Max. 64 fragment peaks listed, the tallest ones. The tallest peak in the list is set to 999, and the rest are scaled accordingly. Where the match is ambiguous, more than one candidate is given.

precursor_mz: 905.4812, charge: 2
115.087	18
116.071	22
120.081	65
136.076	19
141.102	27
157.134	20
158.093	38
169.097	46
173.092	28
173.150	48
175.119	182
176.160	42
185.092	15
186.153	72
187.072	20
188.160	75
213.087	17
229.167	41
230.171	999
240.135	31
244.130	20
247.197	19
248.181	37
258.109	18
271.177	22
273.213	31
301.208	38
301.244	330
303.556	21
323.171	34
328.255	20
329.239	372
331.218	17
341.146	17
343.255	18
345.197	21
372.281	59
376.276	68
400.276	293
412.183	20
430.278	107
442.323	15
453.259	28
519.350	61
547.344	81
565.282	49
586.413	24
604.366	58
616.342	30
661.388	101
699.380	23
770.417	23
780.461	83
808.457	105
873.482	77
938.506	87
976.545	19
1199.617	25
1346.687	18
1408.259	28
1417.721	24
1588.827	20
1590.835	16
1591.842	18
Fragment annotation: 120.081 (immonium F) | 141.102 (internal-PA-28) | 158.093 (y1-17) | 169.097 (internal-PA) | 175.119 (y1) | 187.072 (internal-GE) | 230.171 (intact tag) | 240.135 (internal-PAA) | 258.109 (internal-GEA) | 271.177 (y2-17) | 301.244 (a1) | 329.239 (b1) | 372.281 (a2) | 400.276 (b2) | 430.278 (y4) | 519.350 (a3) | 547.344 (b3) | 604.366 (b4) | 616.342 (y6) | 661.388 (b5) | 699.380 (y7-64) | 770.417 (y8-64) | 780.461 (a6) | 808.457 (b6) | 873.482 (prec-64^2) | 938.506 (y10-64) | 976.545 (b8) | 1199.617 (y13-64) | 1346.687 (y14-64) | 1417.721 (y15-64)
Peptide matches: {"(+229.16)-VAFGGFPAAM(+15.99)GEAAIR": "confident"}
Mods: a TMT 6/10/11-plex tag on the N-terminus and oxidation on M10
Calculated monoisotopic mass: 1808.9446 Da
Mass error: +1.8 ppm
Backbone bonds with an ion: 10 of 15
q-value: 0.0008
Taxon: Emiliania huxleyi
Measured neutral mass: 1808.948 Da

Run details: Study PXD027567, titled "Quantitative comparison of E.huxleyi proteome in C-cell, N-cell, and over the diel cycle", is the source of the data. The biological source of the sample is Emiliania huxleyi. Protease for the digest: trypsin. The measurements used Q Exactive HF as the mass spectrometer and HCD for fragmentation.